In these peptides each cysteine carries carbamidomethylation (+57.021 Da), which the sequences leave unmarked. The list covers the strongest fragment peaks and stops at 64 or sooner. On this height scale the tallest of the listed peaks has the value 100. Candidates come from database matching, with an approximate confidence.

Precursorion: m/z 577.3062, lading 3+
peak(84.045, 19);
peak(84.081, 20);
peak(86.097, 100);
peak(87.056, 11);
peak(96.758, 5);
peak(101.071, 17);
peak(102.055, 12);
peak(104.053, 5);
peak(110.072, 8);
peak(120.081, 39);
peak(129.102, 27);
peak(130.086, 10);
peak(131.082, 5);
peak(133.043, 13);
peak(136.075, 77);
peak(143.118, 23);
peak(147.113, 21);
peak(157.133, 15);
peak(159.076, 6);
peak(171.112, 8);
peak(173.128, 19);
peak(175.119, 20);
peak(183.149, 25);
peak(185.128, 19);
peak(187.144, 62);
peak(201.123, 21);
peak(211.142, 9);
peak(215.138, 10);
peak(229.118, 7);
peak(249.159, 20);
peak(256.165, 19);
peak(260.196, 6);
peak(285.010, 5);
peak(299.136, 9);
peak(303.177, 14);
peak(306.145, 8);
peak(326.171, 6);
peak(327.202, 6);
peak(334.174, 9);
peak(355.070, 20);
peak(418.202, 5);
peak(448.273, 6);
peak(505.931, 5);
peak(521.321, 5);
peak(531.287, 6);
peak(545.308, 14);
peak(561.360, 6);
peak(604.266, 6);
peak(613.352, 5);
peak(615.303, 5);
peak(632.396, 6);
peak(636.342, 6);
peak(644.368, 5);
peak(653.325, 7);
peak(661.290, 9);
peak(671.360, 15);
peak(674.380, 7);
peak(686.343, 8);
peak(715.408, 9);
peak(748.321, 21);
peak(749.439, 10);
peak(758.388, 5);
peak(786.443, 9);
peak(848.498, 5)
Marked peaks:
| m/z | ion |
|---|---|
| 147.11 | y1 +K |
| 260.20 | y2 +L |
| 448.27 | y4 +TS |
| 561.36 | y5 +L |
| 653.33 | y11++ |
| 758.39 | y13++ +PL |
| 505.93 | y13+++ |
| 215.14 | b2 +TI |
| 129.10 | y1-H2O |
| 130.09 | y1-NH3 |
| 187.14 | a2 |
| 326.17 | int(PLD) |
| 84.05 | imm. Q-NH3 |
| 84.08 | imm. K-NH3 |
| 86.10 | imm. L/I |
| 87.06 | imm. N |
| 101.07 | imm. Q |
| 110.07 | imm. H |
| 136.08 | imm. Y |
What it could be: {"TIPLDSQNYHLTSLK": 0.90}
Chemical formula: C77H124N20O25
Calculated monoisotopic mass: 1728.9046 Da
Explained intensity: 45%
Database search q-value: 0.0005
Precursor neutral mass: 1728.897 Da
Stretches of unproven order: T1-I2, P3-L4, D5-H10, T12-S13
Looks chimeric with: GIYYLGCGVSGGEDGAR, 3+, precursor 577.60. Ions: b2 171.11, y1 175.12, y3 303.18, b3 334.17, y4 418.20, y6 604.27, y7 661.29, y8 748.32

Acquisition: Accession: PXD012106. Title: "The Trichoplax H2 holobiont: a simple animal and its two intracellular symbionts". The sample under study is from Trichoplax sp. H2. Conditions of this sample: material: whole animals. Proteins were subjected to digestion with trypsin. Instrument used: Q Exactive. Fragmentation used: HCD.